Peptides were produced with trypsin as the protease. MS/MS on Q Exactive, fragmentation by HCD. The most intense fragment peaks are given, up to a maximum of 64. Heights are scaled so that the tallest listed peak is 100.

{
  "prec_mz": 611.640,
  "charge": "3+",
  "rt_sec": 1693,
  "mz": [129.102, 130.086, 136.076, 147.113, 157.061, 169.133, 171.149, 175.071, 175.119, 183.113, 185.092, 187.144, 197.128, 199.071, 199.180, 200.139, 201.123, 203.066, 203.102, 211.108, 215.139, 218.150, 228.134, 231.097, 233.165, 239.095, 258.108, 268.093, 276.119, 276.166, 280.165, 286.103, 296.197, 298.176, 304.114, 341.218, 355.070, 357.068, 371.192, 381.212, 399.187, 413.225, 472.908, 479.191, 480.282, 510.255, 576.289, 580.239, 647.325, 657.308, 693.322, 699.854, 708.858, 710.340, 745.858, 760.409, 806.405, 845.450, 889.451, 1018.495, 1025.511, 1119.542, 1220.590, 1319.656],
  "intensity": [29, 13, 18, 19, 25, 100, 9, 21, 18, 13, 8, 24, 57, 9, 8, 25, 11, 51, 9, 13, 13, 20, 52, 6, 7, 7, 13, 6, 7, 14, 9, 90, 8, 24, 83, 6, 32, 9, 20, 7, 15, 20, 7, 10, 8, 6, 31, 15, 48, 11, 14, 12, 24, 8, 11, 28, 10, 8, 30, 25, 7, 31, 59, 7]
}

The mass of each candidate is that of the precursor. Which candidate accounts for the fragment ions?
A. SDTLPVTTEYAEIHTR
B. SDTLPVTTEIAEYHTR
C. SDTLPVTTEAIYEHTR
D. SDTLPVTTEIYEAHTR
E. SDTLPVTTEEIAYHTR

Candidate E. The number of matched b and y ions is 11 for A, 12 for B, 11 for C, 11 for D and 14 for E.

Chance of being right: 99%
Annotation: 136.076: Y immonium | 169.133: internal-PV-CO | 175.071: a(2) | 175.119: y(1) | 183.113: internal-VT-H2O | 185.092: internal-TT-H2O | 187.144: internal-TL-CO | 197.128: internal-PV | 201.123: internal-VT | 203.066: b(2) | 203.102: internal-TT | 215.139: internal-TL | 231.097: internal-TE | 276.119: a(3) | 276.166: y(2) | 280.165: internal-PVT-H2O | 286.103: b(3)-H2O | 298.176: internal-PVT | 304.114: b(3) | 399.187: b(4)-H2O | 413.225: y(3) | 576.289: y(4) | 647.325: y(5) | 657.308: internal-PVTTEE | 699.854: y(12)-H2O++ | 708.858: y(12)++ | 760.409: y(6) | 889.451: y(7) | 1018.495: y(8) | 1119.542: y(9) | 1220.590: y(10) | 1319.656: y(11)
Likely also present: AEC(+57.02)PTQTEIIITGC(+57.02)DK (3+), giving 147.113: y(1) | 479.191: y(4) | 580.239: y(5) | 693.322: y(6) | 806.405: y(7)